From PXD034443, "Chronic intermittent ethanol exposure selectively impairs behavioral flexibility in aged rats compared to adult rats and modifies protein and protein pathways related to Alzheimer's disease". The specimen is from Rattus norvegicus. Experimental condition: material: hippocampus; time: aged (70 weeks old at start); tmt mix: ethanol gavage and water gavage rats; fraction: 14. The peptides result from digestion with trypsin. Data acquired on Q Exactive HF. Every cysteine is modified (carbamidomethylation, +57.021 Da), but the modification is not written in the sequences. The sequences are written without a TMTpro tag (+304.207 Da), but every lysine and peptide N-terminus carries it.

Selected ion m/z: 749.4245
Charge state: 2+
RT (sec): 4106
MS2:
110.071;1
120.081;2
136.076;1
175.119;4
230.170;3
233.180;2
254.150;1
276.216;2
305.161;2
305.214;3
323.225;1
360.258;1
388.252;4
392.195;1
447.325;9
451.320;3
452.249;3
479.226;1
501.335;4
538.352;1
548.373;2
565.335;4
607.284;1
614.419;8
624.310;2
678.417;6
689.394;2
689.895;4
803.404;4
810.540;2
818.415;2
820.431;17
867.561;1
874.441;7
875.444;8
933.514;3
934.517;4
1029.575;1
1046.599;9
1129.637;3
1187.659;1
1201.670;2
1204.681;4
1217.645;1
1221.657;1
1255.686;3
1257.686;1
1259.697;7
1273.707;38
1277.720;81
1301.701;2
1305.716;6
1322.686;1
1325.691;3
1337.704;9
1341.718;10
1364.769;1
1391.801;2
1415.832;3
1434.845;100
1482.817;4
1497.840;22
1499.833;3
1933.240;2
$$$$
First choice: M[Oxidation]ILPVGASSFR 85%
Mods: oxidation on M1
Mass error: -0.1 ppm
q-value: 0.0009
Neutral mass: 1496.834 Da
Specificity: one end was not made by the enzyme
Peak annotations: 120.081 [imm F] | 175.119 [y1] | 305.161 [y2-NH3] | 305.214 [whole tag] | 392.195 [y3-NH3] | 452.249 [b1] | 479.226 [y4-NH3] | 501.335 [b2-CH4SO] | 565.335 [b2] | 607.284 [y6-NH3] | 614.419 [b3-CH4SO] | 624.310 [y6] | 678.417 [b3] | 803.404 [y8-NH3] | 810.540 [b5-CH4SO] | 820.431 [y8] | 867.561 [b6-CH4SO] | 933.514 [y9] | 1029.575 [y10-NH3] | 1046.599 [y10] | 1305.716 [b10-H2O] | 1497.840 [prec]